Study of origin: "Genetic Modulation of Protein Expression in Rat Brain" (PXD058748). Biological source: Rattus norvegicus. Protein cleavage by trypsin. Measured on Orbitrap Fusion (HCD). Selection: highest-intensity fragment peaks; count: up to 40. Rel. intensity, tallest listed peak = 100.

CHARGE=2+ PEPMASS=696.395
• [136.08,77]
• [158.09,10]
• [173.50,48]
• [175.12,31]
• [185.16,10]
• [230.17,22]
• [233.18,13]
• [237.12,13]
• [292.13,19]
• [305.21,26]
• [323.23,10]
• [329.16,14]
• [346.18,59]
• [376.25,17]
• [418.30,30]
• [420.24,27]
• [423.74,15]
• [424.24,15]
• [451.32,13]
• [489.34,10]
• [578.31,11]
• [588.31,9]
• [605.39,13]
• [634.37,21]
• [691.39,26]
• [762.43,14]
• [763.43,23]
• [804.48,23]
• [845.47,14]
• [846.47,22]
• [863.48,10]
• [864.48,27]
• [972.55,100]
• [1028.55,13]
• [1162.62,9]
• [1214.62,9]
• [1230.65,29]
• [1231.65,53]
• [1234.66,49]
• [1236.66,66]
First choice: [TMTpro]-DGTLLLEGGGR
Assignment confidence: 0.99
Mods: a TMTpro tag on the N-terminus | Formula: C53[13C]7H103N15[15N]2O20 | Theoretical neutral mass: 1390.7741 Da | Explained intensity: 33% | Cleavages seen: 6 of 10 | Protein: Potassium voltage-gated channel subfamily KQT member 3 (Kcnq3, O88944) | Measured neutral mass: 1390.775 Da
Peak annotations: y10+ (972.55) | y4+ (346.18) | y1+ (175.12) | b1+ (420.24) | b4+ (691.39) | intact tag (305.21) | b5+ (804.48) | y4-NH3+ (329.16) | b3+ (578.31) | y1-NH3+ (158.09) | y6+ (588.31)